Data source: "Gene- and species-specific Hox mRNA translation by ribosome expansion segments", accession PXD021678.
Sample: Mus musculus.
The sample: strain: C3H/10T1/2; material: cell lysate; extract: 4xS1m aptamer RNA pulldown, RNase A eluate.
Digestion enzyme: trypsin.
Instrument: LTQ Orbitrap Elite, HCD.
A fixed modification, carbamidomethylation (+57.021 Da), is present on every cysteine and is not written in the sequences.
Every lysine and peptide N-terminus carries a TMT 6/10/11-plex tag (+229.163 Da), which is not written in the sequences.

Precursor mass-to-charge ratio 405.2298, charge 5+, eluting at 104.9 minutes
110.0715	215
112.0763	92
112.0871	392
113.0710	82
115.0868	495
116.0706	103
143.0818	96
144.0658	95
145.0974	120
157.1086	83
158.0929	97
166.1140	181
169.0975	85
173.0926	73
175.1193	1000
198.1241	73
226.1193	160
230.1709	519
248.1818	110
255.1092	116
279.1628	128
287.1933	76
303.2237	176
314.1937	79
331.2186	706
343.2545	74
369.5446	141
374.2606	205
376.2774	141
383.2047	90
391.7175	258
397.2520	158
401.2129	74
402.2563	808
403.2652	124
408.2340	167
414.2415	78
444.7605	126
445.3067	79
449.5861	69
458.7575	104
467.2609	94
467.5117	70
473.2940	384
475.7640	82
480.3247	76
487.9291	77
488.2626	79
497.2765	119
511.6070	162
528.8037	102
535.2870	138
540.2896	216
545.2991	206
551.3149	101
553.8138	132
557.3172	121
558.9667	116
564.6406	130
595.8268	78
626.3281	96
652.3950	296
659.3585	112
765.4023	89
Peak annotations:
175.1193	y1 +R
166.1140	y2++ +R
557.3172	y4 +PE
279.1628	y4++
391.7175	y6++ +PQ
553.8138	y9++ +PAR
369.5446	y9+++
331.2186	b1 +T
402.2563	b2 +A
473.2940	b3 +A
659.3585	b5 +AD
408.2340	b6++ +R
458.7575	b7++ +T
414.2415	b10+++ +PAR
564.6406	b14+++
157.1086	y1-H2O
158.0929	y1-NH3
314.1937	y2-NH3
540.2896	y4-NH3
765.4023	y6-NH3
383.2047	y6-NH3++
545.2991	y9-NH3++
595.8268	y10-NH3++
303.2237	a1
374.2606	a2
115.0868	AA-CO internal
143.0818	AA internal
169.0975	PA internal
198.1241	PQ-CO internal
226.1193	PQ internal
112.0871	Imm-R-NH3
230.1709	cleaved tag
Likeliest peptide: TAAADRTPARPQPERR
Probability correct: 0.99
Other contenders: none
PTMs: only the fixed ones
Formula: C81[13C]4H145N30[15N]O26
Monoisotopic mass: 2021.1082 Da
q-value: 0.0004
Protein: H1.10 linker histone (H1f10, A0A991ENW0)
Residues: 192-207
Species: Mus musculus